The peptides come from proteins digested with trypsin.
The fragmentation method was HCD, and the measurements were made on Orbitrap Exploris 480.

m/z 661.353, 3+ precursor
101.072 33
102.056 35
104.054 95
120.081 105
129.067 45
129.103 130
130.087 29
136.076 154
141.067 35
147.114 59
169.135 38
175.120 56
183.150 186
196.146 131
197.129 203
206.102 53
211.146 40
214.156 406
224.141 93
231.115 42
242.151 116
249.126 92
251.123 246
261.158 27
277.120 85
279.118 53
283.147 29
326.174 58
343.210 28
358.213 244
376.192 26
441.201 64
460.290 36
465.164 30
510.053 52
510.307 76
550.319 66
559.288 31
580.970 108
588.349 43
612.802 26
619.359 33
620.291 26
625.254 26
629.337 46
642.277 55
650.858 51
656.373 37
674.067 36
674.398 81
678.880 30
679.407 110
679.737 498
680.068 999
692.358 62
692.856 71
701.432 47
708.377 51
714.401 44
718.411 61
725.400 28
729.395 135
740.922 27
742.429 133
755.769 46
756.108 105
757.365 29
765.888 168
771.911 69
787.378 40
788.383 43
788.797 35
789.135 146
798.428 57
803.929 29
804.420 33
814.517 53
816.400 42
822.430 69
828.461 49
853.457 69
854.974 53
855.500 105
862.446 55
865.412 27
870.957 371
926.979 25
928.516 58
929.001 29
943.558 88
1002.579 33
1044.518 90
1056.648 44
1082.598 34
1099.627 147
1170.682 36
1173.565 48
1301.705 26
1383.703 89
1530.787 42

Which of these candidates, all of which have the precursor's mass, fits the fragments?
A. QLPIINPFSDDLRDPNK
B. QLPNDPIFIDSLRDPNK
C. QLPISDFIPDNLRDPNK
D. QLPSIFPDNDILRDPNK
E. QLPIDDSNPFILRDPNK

(E)
How many b and y ions match? 10 for A, 8 for B, 9 for C, 9 for D and 15 for E.

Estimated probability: 99%
Peaks accounted for: y1 147.114, y2 261.158, y3 358.213, y5 629.337, y6 742.429, y7 855.500, y8 1002.579, y9 1099.627, y9^2 550.319, y11^2 650.858, y12^2 708.377, y13^2 765.888, y14^2 822.430, y15^2 870.957, y15^3 580.970, b2 242.151, y1-H2O 129.103, y1-NH3 130.087, y6-NH3 725.400, y9-NH3 1082.598, y13-NH3^2 757.365, y15-NH3^2 862.446, b2-H2O 224.141, b8-H2O 865.412, b14-H2O^2 803.929, b14-NH3^2 804.420, a1 101.072, a2 214.156, internal PID 326.174, internal PIDD 441.201, internal PIDDSN 642.277, imm. F 120.081